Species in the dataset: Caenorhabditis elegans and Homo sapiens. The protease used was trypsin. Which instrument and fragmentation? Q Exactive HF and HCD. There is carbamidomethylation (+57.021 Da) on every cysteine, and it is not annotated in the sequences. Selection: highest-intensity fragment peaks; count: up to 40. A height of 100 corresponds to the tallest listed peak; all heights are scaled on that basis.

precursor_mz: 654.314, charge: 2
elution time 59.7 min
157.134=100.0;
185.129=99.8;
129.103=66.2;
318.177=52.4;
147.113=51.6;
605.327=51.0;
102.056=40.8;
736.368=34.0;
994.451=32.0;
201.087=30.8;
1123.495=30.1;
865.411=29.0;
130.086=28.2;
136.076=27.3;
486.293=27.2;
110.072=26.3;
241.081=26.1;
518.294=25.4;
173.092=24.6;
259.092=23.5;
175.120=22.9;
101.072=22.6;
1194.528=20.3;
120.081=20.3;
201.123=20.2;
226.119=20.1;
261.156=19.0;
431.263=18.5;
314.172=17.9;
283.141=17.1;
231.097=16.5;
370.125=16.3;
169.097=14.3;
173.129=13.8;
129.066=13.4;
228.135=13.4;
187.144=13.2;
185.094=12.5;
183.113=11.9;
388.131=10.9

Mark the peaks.
y1+ +K 147.113, y2+ +N 261.156, y3+ +G 318.177, y4+ +L 431.263, y5+ +S 518.294, y6+ +S 605.327, y7+ +M 736.368, y8+ +E 865.411, y9+ +E 994.451, y10+ +E 1123.495, y11+ +A 1194.528, b2+ +LA 185.129, b3+ +E 314.172, y1-H2O+ 129.103, y1-NH3+ 130.086, a2+ 157.134, internal AE-CO 173.092, internal SL-CO 173.129, internal SL-H2O 183.113, internal AE 201.087, internal SL 201.123, internal EE-CO 231.097, internal EE-H2O 241.081, internal EE 259.092, imm. E 102.056

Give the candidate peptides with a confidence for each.
LAEEEMSSLGNK [99%]

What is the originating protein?
Coiled-coil domain-containing protein (CELE_Y73E7A.1, Q9GUM1, Caenorhabditis elegans), residues 73 to 84.